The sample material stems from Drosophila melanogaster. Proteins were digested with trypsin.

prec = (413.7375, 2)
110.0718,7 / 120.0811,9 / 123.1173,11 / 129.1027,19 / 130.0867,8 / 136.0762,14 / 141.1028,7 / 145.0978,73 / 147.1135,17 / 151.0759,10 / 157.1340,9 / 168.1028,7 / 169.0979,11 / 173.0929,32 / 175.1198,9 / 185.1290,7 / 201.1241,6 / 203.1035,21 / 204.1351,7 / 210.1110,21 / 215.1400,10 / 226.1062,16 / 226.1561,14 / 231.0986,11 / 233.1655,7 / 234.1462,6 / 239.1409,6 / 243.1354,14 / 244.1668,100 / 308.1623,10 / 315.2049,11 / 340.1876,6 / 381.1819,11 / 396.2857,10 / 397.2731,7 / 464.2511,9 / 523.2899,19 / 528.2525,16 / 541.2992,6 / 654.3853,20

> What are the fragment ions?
[(147.1135, "y1+"), (244.1668, "y2+"), (315.2049, "y3+"), (541.2992, "y5+"), (654.3853, "y6+"), (173.0929, "b2+"), (129.1027, "y1-H2O+"), (130.0867, "y1-NH3+"), (226.1561, "y2-H2O+"), (523.2899, "y5-H2O+"), (145.0978, "a2+"), (141.1028, "internal PA-CO"), (157.1340, "internal AL-CO"), (169.0979, "internal PA"), (185.1290, "internal AL"), (215.1400, "internal LE-CO"), (243.1354, "internal LE"), (340.1876, "internal LEP")]

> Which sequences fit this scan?
TALEPAPK (99%)

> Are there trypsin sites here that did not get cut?
No missed sites.

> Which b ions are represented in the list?
b2.

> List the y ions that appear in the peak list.
y1, y2, y3, y5 and y6.

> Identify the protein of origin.
LD24362p (0670/06, Q9VUB9), residues 53 to 60.